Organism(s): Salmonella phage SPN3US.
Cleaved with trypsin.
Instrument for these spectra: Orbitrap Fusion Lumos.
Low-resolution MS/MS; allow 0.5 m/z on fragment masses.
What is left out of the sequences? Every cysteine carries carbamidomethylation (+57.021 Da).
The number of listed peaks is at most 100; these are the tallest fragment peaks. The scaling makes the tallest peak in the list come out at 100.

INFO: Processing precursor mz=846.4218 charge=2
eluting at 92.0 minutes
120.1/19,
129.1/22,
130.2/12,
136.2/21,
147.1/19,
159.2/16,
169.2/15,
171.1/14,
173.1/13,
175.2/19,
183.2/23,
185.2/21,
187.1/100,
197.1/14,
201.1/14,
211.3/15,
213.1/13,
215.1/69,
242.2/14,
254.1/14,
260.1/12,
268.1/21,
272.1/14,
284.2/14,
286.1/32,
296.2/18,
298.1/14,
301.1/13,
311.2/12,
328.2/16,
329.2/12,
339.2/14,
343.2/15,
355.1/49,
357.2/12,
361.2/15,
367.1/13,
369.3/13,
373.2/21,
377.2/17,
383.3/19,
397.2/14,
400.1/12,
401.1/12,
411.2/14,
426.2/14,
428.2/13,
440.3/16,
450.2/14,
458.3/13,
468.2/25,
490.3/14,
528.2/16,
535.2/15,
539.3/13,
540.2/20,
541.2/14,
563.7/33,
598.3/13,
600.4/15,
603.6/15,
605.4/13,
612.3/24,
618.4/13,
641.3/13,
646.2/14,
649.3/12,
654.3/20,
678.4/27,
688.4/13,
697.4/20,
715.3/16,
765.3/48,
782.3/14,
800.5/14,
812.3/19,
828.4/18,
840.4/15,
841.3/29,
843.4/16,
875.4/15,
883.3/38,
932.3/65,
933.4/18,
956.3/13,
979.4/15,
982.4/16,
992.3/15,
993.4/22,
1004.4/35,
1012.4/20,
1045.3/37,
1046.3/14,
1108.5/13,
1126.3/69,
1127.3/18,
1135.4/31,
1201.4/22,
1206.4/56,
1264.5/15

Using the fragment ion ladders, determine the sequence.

The precursor's neutral mass is 1690.829 Da, given m/z 846.4218 and charge 2+.

y ions read from the C-terminal end; the starting point is water plus a proton (19.018):
y1 147.1: +128.1 = K/Q
y2 260.1: +113.0 = L/I
y3 361.2: +101.1 = T
y4 490.3: +129.1 = E
y6 678.4: +188.1 = a gap (could be G + M, or S + T, in either order)
y7 841.3: +162.9 = Y
y8 1004.4: +163.1 = Y
y9 1135.4: +131.0 = M
y10 1206.4: +71.0 = A
From: last y ion; to: whole peptide (MH+); difference: 485.4 = an unread stretch

b series, reading in from the N-terminus, initial value a proton (1.007):
b2 215.1: +214.1 = a gap (could be D + V, or L/I + T, in either order)
b3 286.1: +71.0 = A
b4 373.2: +87.1 = S
b 688.4: +315.2 = a gap (could be E + W, in either order)

Joining the ladders at b 373.2 and y 1206.4: 113.2 = L/I

Together the steps give [214.1 Da]ASLAMYY[188.1 Da]ETL(K/Q), with each open stretch written as its mass. Read L as L or I.

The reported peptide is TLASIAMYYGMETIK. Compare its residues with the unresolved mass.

The gap of 214.1 is TL, calculated 214.132.
The gap of 188.1 is GM, calculated 188.062.
Whole peptide: calculated 1690.831 Da, measured 1690.829.

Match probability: 99%
Assignments: y1+ (147.1), y2+ (260.1), y3+ (361.2), y4+ (490.3), y6+ (678.4), y7+ (841.3), y8+ (1004.4), y9+ (1135.4), y10+ (1206.4), b2+ (215.1), b3+ (286.1), b4+ (373.2), b7+ (688.4), y2-H2O+ (242.2), y3-H2O+ (343.2), b2-H2O+ (197.1), b3-H2O+ (268.1), b4-H2O+ (355.1), b5-H2O+ (468.2), b6-H2O+ (539.3), a2+ (187.1), a5+ (458.3)